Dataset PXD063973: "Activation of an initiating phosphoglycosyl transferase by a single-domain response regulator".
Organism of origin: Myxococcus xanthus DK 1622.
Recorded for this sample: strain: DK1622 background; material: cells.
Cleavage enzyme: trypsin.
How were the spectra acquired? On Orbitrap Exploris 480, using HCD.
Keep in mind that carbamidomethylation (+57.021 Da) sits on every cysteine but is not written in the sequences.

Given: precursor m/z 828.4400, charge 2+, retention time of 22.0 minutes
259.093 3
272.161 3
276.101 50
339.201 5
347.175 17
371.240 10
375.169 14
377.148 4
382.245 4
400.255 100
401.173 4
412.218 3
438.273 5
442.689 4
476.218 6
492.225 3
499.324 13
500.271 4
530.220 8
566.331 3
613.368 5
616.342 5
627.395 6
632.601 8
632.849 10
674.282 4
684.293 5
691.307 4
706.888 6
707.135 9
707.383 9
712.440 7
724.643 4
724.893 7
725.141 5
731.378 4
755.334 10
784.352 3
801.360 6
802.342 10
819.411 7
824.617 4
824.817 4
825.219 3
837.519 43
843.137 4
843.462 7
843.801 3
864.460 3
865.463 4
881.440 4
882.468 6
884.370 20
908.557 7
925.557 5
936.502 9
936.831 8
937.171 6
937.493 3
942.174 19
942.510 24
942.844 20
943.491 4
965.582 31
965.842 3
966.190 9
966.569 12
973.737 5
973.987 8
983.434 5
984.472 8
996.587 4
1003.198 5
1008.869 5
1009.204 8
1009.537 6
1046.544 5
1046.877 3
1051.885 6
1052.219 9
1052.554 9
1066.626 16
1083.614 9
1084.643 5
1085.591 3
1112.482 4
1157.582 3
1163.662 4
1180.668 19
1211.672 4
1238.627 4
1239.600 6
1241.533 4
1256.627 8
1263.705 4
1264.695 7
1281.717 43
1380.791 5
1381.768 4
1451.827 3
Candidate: GM[Oxidation]AVTNTGAPIQVPVGK, high
Modified residues: oxidation on M2; Chemical formula: C71H122N20O23S; Calculated monoisotopic mass: 1654.8712 Da; Intensity explained: 50%; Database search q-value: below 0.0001; Protein: ATP synthase subunit beta (atpD, Q1CX36); Position in protein: 76-92
Fragment annotation: 272.161 = int AVT | 276.101 = b(3) | 339.201 = int PIQ | 347.175 = a(4) | 375.169 = b(4) | 382.245 = y(4)-H2O | 400.255 = y(4) | 412.218 = b(5)-CH4SO | 438.273 = int PIQV | 476.218 = b(5) | 499.324 = y(5) | 632.849 = y(13)-NH3++ | 674.282 = b(7)-NH3 | 691.307 = b(7) | 801.360 = b(9)-H2O | 802.342 = b(9)-NH3 | 837.519 = y(8) | 908.557 = y(9) | 965.582 = y(10) | 1066.626 = y(11) | 1180.668 = y(12) | 1238.627 = b(13)-H2O | 1239.600 = b(13)-NH3 | 1256.627 = b(13) | 1263.705 = y(13)-H2O | 1264.695 = y(13)-NH3 | 1281.717 = y(13) | 1380.791 = y(14) | 1451.827 = y(15)